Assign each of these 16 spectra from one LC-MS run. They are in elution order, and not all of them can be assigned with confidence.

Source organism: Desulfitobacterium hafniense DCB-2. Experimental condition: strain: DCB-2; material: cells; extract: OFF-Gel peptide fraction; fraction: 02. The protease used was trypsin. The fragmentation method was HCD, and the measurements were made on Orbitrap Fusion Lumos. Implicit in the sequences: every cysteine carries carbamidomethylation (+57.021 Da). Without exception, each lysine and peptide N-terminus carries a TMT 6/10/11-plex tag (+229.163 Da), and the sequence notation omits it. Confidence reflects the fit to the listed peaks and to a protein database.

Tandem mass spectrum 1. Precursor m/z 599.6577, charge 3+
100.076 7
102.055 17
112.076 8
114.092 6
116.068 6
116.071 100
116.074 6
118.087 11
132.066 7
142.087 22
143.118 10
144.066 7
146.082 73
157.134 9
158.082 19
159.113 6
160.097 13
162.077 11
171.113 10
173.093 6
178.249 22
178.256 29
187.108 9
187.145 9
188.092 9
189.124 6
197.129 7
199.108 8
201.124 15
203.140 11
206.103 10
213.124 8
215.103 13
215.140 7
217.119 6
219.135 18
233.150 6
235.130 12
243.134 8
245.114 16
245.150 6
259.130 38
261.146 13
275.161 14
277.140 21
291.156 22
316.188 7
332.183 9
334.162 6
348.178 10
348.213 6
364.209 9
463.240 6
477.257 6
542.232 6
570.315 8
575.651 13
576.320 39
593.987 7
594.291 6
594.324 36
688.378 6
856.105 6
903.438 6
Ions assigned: none made
Assignment: none found

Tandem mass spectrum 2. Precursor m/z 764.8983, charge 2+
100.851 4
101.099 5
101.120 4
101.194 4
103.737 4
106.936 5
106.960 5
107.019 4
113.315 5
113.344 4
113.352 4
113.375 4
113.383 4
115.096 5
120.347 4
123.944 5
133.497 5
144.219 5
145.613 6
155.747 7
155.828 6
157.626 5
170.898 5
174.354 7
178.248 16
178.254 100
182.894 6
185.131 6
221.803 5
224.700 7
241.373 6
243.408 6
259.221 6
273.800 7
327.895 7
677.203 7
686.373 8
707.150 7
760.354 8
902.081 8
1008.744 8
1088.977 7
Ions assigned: none made
Assignment: no reliable match

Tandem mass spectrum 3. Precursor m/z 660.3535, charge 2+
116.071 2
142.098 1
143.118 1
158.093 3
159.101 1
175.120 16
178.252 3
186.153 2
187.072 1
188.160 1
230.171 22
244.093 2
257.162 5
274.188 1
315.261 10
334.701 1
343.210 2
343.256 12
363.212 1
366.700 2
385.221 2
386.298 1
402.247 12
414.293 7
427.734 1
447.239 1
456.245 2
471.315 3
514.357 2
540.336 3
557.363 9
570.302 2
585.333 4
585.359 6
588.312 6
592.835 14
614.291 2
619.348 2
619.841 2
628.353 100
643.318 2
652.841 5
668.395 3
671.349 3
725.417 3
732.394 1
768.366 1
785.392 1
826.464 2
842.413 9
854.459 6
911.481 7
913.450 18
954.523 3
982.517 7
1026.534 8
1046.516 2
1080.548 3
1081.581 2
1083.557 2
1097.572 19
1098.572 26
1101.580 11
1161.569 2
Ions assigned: none made
Assignment: no reliable match

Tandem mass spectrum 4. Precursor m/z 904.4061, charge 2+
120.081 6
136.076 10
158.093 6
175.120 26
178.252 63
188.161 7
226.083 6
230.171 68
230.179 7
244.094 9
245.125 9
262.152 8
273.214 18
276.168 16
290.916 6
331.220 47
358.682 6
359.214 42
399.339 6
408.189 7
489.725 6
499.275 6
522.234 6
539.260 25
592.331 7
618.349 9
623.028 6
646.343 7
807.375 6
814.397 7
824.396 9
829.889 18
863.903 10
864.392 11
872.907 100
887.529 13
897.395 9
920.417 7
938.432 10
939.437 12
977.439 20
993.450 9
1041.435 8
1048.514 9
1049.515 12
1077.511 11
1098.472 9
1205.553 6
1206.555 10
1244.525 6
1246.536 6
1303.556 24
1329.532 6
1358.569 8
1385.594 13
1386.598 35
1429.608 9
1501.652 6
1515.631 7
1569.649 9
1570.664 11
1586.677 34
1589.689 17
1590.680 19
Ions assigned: 120.081 -> imm. F | 136.076 -> imm. Y | 158.093 -> y1-NH3 | 175.120 -> y1 | 230.171 -> cleaved tag | 245.125 -> y2-NH3 | 262.152 -> y2 | 331.220 -> a1 | 359.214 -> b1 | 408.189 -> y3-NH3 | 499.275 -> b3-CH4SO | 522.234 -> y4-NH3 | 539.260 -> y4 | 646.343 -> b4-CH4SO | 807.375 -> y7-NH3 | 824.396 -> y7 | 920.417 -> y8-H2O | 938.432 -> y8 | 939.437 -> y8 isotope | 977.439 -> b7-CH4SO | 1041.435 -> b7 | 1098.472 -> y9 | 1205.553 -> b9-CH4SO | 1385.594 -> y12-CH4SO
Assignment: EM(ox)GFCNGVENYSR [confident]
PTMs: oxidation on M2
Molecular formula: C72[13C]4H115N20[15N]O26S2
Protein match: UvrABC system protein B (uvrB, B8FYX8)
Residues the ladder does not order: M2-F4, V8-E9, N10-Y11

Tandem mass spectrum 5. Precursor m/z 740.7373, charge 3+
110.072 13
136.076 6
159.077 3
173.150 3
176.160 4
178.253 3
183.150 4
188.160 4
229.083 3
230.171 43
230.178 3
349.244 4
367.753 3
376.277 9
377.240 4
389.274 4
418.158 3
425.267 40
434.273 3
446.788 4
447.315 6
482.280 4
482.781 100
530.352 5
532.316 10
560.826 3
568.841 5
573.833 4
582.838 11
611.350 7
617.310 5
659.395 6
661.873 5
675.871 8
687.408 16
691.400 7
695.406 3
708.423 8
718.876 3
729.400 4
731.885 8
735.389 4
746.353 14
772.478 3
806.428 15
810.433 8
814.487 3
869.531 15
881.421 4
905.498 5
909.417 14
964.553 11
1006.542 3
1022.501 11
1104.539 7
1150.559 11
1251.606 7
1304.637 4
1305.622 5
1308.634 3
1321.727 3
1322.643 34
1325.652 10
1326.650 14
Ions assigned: none made
Assignment: no reliable match

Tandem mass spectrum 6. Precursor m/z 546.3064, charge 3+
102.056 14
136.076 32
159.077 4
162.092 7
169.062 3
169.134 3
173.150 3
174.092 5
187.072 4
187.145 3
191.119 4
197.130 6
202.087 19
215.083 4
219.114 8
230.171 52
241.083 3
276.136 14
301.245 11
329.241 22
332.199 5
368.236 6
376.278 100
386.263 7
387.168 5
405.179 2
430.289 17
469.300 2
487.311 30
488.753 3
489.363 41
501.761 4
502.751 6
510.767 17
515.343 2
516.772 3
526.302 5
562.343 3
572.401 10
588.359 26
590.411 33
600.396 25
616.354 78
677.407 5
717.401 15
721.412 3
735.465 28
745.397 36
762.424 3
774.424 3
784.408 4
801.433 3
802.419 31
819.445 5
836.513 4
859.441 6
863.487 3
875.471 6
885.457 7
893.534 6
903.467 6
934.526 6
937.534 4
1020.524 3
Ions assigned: none made
Assignment: no reliable match

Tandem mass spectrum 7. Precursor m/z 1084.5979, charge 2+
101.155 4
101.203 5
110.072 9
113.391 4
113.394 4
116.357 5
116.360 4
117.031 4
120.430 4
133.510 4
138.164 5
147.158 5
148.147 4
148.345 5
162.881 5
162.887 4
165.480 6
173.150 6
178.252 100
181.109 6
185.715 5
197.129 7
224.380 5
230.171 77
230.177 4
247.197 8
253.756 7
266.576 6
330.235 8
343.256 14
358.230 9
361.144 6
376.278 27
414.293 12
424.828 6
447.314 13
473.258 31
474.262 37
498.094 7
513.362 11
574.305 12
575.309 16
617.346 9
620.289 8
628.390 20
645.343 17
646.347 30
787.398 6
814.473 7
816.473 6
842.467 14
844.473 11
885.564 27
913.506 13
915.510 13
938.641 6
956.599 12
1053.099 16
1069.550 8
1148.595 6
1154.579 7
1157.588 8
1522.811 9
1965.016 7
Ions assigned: 110.072 -> imm. H | 230.171 -> cleaved tag | 343.256 -> b1 | 376.278 -> y1 | 414.293 -> b2 | 513.362 -> b3 | 628.390 -> b4 | 885.564 -> y6 | 956.599 -> y7 | 1148.595 -> b10-CH4SO
Assignment: IAVDAM(ox)GGDHAPAEIVK [probable]
PTMs: oxidation on M6
Molecular formula: C89[13C]8H160N22[15N]2O29S
Protein match: Phosphate acyltransferase (plsX, B8FRS7)
Residues the ladder does not order: A5-H10, P12-V16

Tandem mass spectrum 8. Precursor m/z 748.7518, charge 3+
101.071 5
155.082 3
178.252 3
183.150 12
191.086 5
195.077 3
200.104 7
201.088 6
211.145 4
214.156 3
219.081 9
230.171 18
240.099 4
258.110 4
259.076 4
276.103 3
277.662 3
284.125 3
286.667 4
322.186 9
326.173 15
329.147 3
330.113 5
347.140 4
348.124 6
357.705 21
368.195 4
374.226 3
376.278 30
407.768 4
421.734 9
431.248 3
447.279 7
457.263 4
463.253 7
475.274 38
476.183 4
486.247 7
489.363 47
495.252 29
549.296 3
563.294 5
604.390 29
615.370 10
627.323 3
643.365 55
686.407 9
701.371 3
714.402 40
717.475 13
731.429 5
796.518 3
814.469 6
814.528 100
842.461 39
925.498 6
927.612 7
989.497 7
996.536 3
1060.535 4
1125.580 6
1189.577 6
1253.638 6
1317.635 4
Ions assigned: 101.071 -> imm. Q | 183.150 -> internal IP-CO | 191.086 -> internal M(ox)A-CO | 200.104 -> internal AQ | 201.088 -> internal AE | 211.145 -> internal IP | 219.081 -> internal M(ox)A | 230.171 -> cleaved tag | 240.099 -> internal EQ-H2O | 258.110 -> internal EQ | 276.103 -> internal QM(ox) | 326.173 -> internal PLD | 329.147 -> internal AEQ | 330.113 -> internal M(ox)AE-H2O | 347.140 -> internal AQM(ox) | 348.124 -> internal M(ox)AE | 368.195 -> internal PAAQ | 374.226 -> b2 | 376.278 -> y1 | 407.768 -> y5++ | 447.279 -> a3 | 457.263 -> b3-H2O | 475.274 -> b3 | 476.183 -> internal QM(ox)AE | 489.363 -> y2 | 604.390 -> y3 | 615.370 -> a5 | 643.365 -> b5 | 686.407 -> a6 | 714.402 -> b6 | 717.475 -> y4 | 796.518 -> y5-H2O | 814.469 -> a7 | 814.528 -> y5 | 842.461 -> b7 | 925.498 -> b8-CH4SO | 927.612 -> y6 | 989.497 -> b8 | 996.536 -> b9-CH4SO | 1060.535 -> b9 | 1125.580 -> b10-CH4SO | 1189.577 -> b10 | 1253.638 -> b11-CH4SO | 1317.635 -> b11
Assignment: SGTPAAQM(ox)AEQIPLDIK [confident]
PTMs: oxidation on M8
Molecular formula: C92[13C]8H168N22[15N]2O31S
Protein match: tRNA-2-methylthio-N(6)-dimethylallyladenosine synthase (miaB, Q24X58)
Residues the ladder does not order: S1-G2, P4-A5

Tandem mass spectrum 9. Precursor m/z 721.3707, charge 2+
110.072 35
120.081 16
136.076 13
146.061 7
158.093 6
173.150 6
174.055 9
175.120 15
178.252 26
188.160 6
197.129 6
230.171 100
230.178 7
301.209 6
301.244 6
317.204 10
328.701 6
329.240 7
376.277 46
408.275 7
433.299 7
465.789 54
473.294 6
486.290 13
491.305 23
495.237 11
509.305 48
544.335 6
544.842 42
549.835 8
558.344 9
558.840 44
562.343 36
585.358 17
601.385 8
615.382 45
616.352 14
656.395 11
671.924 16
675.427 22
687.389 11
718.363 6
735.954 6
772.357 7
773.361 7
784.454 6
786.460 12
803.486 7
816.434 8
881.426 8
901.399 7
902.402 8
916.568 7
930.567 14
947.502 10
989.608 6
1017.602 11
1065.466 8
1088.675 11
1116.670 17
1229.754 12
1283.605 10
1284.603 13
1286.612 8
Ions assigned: 120.081 -> imm. F | 158.093 -> y1-NH3 | 175.120 -> y1 | 230.171 -> cleaved tag | 317.204 -> b1 | 881.426 -> b6
Assignment: SLGCFSGLSER [unlikely]

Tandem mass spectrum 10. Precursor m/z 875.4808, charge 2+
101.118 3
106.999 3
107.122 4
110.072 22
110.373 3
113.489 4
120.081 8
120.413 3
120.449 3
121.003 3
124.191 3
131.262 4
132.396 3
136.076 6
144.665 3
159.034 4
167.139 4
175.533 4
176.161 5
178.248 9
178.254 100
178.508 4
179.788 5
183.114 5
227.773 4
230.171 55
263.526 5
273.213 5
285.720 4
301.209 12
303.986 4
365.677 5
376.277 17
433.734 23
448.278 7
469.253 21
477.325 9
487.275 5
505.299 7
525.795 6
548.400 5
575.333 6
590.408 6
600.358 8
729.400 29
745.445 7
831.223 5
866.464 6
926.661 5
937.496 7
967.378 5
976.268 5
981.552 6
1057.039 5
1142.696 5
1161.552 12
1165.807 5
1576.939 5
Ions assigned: 120.081 -> imm. F | 136.076 -> imm. Y | 230.171 -> cleaved tag | 273.213 -> a1 | 301.209 -> b1 | 376.277 -> y1 | 448.278 -> b2 | 477.325 -> y2 | 505.299 -> b3 | 590.408 -> y3 | 981.552 -> y6
Assignment: AFGYTFEDITK [probable]
PTMs: only the fixed ones
Molecular formula: C77[13C]8H126N14[15N]2O23
Protein match: Glutamate synthase (Ferredoxin) (Dhaf_0946, B8FYC2)
Residues the ladder does not order: Y4-T5, F6-D8

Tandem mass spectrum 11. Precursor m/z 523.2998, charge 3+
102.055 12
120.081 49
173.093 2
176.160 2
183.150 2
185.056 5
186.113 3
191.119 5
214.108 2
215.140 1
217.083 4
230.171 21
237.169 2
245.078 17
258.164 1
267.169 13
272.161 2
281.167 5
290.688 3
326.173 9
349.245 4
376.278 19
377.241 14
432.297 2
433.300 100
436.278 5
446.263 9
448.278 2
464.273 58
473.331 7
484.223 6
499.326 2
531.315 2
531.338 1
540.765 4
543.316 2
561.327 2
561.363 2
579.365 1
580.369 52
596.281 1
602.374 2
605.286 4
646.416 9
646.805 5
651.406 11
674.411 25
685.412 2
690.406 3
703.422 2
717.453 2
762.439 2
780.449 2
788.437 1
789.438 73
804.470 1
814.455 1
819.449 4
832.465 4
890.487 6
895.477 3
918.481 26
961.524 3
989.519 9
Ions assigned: 102.055 -> imm. E | 120.081 -> imm. F | 230.171 -> cleaved tag | 237.169 -> y2++ | 376.278 -> y1 | 448.278 -> b2 | 473.331 -> y2 | 561.363 -> b3 | 602.374 -> y3 | 690.406 -> b4 | 819.449 -> b5 | 989.519 -> y6-H2O
Assignment: AFLEEFEPK [probable]; alternatively FALEEFEPK [unlikely]
Two adjacent residues could be the other way round.
PTMs: only the fixed ones
Molecular formula: C69[13C]8H116N12[15N]2O20
Protein match: GCN5-related N-acetyltransferase (Dhaf_2448, B8FU62)
Residues the ladder does not order: A1-F2
Further peaks fit a co-eluting peptide: FSPLDEAFGK [z=3] - 433.300 -> y2 | 464.273 -> b2 | 561.327 -> b3 | 580.369 -> y3 | 651.406 -> y4 | 674.411 -> b4 | 780.449 -> y5 | 789.438 -> b5 | 895.477 -> y6 | 918.481 -> b6

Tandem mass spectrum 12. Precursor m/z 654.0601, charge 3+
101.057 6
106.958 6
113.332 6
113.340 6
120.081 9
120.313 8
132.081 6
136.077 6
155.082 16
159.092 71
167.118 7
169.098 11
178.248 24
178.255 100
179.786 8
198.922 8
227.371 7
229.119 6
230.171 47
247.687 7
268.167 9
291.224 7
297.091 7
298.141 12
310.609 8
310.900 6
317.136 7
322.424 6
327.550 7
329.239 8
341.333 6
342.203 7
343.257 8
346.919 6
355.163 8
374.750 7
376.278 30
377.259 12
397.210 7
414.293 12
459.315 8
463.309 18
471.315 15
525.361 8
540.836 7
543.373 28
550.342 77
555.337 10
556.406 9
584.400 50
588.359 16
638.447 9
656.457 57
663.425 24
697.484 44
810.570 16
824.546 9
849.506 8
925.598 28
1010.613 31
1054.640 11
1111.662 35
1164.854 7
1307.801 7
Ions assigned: 159.092 -> imm. W | 229.119 -> internal LD | 230.171 -> cleaved tag | 342.203 -> internal LLD | 343.257 -> b1 | 376.278 -> y1 | 414.293 -> b2 | 463.309 -> y2 | 471.315 -> b3 | 550.342 -> y3 | 556.406 -> a4 | 584.400 -> b4 | 663.425 -> y4 | 697.484 -> b5 | 810.570 -> b6 | 849.506 -> y5 | 925.598 -> b7 | 1054.640 -> b8 | 1111.662 -> b9
Assignment: IAGLLLDEGWISSK [confident]
PTMs: only the fixed ones
Molecular formula: C85[13C]8H152N18[15N]2O25
Protein match: Uncharacterized protein (Dhaf_0754, B8FW32)
Residues the ladder does not order: none

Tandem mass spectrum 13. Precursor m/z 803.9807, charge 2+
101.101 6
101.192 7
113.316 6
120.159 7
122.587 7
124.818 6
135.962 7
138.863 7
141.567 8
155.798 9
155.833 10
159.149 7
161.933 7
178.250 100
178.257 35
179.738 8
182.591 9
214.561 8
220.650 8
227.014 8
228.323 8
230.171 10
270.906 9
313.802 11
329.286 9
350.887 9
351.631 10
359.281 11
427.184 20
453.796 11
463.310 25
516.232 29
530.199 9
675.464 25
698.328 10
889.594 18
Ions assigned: none made
Assignment: unknown

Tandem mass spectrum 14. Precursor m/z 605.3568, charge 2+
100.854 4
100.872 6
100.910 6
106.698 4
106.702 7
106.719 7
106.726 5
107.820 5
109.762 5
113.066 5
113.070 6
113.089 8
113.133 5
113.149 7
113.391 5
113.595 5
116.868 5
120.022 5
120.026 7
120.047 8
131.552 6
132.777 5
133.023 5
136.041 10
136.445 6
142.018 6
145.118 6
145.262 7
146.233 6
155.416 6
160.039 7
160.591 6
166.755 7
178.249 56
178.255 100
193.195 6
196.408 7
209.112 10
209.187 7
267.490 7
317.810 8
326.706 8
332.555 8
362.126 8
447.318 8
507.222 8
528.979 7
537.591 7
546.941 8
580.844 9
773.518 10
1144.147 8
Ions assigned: none made
Assignment: no peptide assigned

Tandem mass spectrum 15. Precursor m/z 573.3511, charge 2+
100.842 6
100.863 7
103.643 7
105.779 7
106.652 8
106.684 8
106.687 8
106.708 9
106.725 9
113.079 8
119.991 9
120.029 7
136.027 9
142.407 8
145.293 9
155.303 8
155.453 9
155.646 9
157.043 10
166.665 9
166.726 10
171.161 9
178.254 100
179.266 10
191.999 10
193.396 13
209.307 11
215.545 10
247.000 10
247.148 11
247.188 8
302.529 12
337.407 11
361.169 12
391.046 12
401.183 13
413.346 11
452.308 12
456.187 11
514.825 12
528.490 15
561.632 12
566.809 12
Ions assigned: none made
Assignment: none found

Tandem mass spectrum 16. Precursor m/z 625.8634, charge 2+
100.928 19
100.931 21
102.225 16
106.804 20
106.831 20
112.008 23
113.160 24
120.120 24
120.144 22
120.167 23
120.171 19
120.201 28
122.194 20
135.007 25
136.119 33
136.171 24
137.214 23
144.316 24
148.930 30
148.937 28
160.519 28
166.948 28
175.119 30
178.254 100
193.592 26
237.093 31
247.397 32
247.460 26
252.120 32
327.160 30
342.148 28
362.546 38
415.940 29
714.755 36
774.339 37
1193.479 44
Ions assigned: none made
Assignment: no peptide assigned